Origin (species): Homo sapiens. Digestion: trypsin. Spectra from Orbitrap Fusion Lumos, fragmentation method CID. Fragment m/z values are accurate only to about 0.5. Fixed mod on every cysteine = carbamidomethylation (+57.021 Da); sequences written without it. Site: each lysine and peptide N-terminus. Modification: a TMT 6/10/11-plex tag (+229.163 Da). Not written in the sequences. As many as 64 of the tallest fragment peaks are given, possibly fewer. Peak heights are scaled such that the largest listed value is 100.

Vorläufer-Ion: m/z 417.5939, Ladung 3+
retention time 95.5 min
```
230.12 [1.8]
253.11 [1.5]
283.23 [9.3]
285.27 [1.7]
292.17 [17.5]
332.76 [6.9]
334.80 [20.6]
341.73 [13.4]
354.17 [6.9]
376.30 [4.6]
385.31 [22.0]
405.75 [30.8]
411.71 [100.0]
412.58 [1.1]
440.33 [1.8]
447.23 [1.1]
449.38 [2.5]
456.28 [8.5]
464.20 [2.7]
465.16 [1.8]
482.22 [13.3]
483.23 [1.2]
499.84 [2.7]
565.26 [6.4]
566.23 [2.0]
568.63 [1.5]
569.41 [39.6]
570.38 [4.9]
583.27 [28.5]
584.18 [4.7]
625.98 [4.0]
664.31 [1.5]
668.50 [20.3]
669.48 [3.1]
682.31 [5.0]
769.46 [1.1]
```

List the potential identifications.
ILIVTQTPH, probability 0.99

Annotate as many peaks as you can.
y(5)-H2O 2+: 283.23
y(5) 2+: 292.17
y(6)-H2O 2+: 332.76
b(4) 2+: 334.80
y(6) 2+: 341.73
y(3): 354.17
b(5)-H2O 2+: 376.30
b(5) 2+: 385.31
precursor-H2O 3+: 411.71
b(6) 2+: 449.38
b(2): 456.28
y(4)-H2O: 464.20
y(4): 482.22
y(4) iso1: 483.23
b(7) 2+: 499.84
y(5)-H2O: 565.26
y(5)-H2O iso1: 566.23
b(3): 569.41
b(3) iso1: 570.38
y(5): 583.27
y(5) iso1: 584.18
b(4): 668.50
b(4) iso1: 669.48
y(6): 682.31